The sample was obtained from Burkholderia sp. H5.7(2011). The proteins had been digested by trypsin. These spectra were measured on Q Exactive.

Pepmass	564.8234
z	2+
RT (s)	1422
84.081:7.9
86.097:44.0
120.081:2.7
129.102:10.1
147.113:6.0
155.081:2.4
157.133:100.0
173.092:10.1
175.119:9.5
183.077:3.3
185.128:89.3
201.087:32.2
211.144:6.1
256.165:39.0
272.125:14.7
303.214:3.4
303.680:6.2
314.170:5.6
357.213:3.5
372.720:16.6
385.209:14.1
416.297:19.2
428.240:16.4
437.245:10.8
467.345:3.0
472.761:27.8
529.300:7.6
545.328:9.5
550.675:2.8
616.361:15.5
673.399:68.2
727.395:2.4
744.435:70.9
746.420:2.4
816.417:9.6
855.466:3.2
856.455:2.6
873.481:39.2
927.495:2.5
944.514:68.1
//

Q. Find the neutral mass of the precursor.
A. Take the m/z, subtract 1.00728, multiply what remains by 2, and you get 1127.632 Da.

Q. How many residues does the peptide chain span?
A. The peptide is 11 residues long.

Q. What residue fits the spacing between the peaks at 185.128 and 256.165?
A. Measured gap 71.037 versus residue mass 71.037: a match to alanine (A).

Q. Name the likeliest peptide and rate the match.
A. ALAEAGAEIRK
Est. probability: 0.99

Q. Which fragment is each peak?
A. 84.081 K-NH3 immonium, 86.097 L/I immonium, 129.102 y1-H2O, 147.113 y1, 157.133 a2, 173.092 int. AE-CO, 183.077 int. AE-H2O, 185.128 b2, 201.087 int. AE, 256.165 b3, 272.125 int. AEA, 303.214 y2, 314.170 int. LAE, 357.213 a4, 372.720 y7^2, 385.209 b4, 416.297 y3, 428.240 y8-H2O^2, 437.245 y8^2, 472.761 y9^2, 529.300 y10^2, 673.399 y6, 744.435 y7, 855.466 y8-H2O, 856.455 y8-NH3, 873.481 y8, 927.495 y9-NH3, 944.514 y9

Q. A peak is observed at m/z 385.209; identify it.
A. The peak at m/z 385.209 comes from b4, that is, the first 4 residues (ALAE), charge 1+.

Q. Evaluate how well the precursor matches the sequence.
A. The deviation from the calculated m/z of 564.8222 is +2.1 ppm.